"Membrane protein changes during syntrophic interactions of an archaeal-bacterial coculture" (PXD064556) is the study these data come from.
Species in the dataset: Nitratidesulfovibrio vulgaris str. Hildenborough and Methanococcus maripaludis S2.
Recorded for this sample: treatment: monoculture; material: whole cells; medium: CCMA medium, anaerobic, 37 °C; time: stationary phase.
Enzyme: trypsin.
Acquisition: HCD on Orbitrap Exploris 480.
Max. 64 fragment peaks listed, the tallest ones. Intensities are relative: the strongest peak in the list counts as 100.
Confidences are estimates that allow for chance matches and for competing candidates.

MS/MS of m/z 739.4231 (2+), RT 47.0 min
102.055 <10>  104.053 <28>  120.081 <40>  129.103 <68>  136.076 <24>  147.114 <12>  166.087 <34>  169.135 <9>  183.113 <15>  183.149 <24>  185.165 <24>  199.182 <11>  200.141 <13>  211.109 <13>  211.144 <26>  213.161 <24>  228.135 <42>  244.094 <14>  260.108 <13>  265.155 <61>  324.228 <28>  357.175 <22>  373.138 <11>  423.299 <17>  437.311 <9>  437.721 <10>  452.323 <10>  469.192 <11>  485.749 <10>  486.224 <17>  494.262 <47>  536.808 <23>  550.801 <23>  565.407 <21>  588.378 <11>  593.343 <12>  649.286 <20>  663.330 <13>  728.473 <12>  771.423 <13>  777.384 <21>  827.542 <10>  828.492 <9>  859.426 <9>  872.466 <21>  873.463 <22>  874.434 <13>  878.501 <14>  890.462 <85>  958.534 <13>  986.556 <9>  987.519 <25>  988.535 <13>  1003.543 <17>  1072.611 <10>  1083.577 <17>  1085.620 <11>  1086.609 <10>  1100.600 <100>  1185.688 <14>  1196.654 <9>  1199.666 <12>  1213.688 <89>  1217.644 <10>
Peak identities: 166.087 [y1+] | 265.155 [y2+] | 588.378 [y5+] | 228.135 [b2+] | 357.175 [b3+] | 486.224 [b4+] | 649.286 [b5+] | 777.384 [b6+] | 890.462 [b7+] | 987.519 [b8+] | 494.262 [b8++] | 1100.600 [b9+] | 550.801 [b9++] | 1213.688 [b10+] | 211.109 [b2-NH3+] | 469.192 [b4-NH3+] | 485.749 [b8-NH3++] | 1083.577 [b9-NH3+] | 1196.654 [b10-NH3+] | 200.141 [a2+] | 1072.611 [a9+] | 1185.688 [a10+] | 183.149 [internal LP-CO] | 185.165 [internal LV-CO] | 211.144 [internal LP] | 213.161 [internal LV] | 244.094 [internal NE] | 324.228 [internal LPI] | 373.138 [internal NEE] | 423.299 [internal PILV] | 437.311 [internal LPIL] | 452.323 [internal KLPI] | 102.055 [imm(E)] | 120.081 [imm(F)] | 136.076 [imm(Y)]
Candidate: LNEEYKLPILVF (firm, 99%)
Modifications: none; Formula: C72H112N14O19; Calculated mass: 1476.8228 Da; Bonds covered: 10 of 11; Source protein: Type 2 DNA topoisomerase 6 subunit A (top6A, Q6LXB5); Species: Methanococcus maripaludis; Termini: one end was not made by the enzyme; Order not shown by the fragments: L1-N2